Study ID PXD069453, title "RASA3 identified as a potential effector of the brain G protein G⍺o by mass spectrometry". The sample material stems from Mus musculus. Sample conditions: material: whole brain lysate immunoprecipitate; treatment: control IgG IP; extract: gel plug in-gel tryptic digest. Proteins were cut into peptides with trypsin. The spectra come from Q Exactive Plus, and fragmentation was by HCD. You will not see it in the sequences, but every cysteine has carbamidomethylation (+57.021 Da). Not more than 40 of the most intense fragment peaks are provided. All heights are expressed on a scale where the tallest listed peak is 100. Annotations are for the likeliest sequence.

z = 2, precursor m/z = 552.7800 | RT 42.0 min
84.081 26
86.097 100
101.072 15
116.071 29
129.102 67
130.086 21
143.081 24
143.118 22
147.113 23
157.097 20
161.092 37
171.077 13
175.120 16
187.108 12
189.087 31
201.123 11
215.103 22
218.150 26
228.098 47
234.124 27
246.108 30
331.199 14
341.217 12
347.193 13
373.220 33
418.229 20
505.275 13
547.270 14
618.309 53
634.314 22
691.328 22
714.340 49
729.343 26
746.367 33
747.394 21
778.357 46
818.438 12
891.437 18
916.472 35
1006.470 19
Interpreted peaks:
- 147.11: y1
- 218.15: y2
- 347.19: y3
- 418.23: y4
- 547.27: y5
- 618.31: y6
- 746.37: y7
- 916.47: y9
- 189.09: b2
- 246.11: b3
- 129.10: y1-H2O
- 130.09: y1-NH3
- 201.12: y2-NH3
- 729.34: y7-NH3
- 171.08: b2-H2O
- 228.10: b3-H2O
- 161.09: a2
- 84.08: Imm-K-NH3
- 86.10: Imm-L/I
- 101.07: Imm-Q
Possible identities:
- STGLQAEAEAK: 99%
Mods: none | Formula: C45H77N13O19 | Monoisotopic mass: 1103.5459 Da | Matched intensity: 59% | Backbone bonds with an ion: 9 of 10 | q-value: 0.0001 | Taxon: Mus musculus | Order taken from the database: S1-T2